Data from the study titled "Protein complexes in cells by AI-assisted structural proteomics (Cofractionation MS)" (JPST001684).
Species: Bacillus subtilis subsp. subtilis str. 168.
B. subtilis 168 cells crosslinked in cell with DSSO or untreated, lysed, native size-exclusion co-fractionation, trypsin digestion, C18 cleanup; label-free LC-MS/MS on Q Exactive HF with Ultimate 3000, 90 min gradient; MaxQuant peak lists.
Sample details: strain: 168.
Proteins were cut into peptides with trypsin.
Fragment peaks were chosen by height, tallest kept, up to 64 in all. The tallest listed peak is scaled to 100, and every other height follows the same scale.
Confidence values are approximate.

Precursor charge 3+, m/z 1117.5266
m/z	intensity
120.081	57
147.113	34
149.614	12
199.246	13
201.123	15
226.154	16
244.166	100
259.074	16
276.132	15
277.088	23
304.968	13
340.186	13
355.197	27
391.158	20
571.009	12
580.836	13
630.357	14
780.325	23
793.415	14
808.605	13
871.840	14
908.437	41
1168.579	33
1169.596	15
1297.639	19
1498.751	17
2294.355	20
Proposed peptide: EM(ox)FQDISPIEDFTGNLSLEFIDYSLGEPK (very likely)
Mods: oxidation on M2 | Intensity explained: 74% | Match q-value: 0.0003 | Protein match: DNA-directed RNA polymerase subunit beta (rpoB, P37870) | Residues: 47-75 | Species: Bacillus subtilis | Observed mass: 3349.558 Da | Order taken from the database: E1-M2, F3-I6, S7-L18, F20-I21, S24-E27
Peak identities:
imm F: 120.081
y1+: 147.113
int(IS): 201.123
y2-H2O+: 226.154
y2+: 244.166
b2-H2O+: 259.074
int(FQ): 276.132
b2+: 277.088
int(PIE): 340.186
y3-H2O+: 355.197
y6+: 630.357
b6+: 780.325
y7+: 793.415
y8+: 908.437
y10+: 1168.579
y11+: 1297.639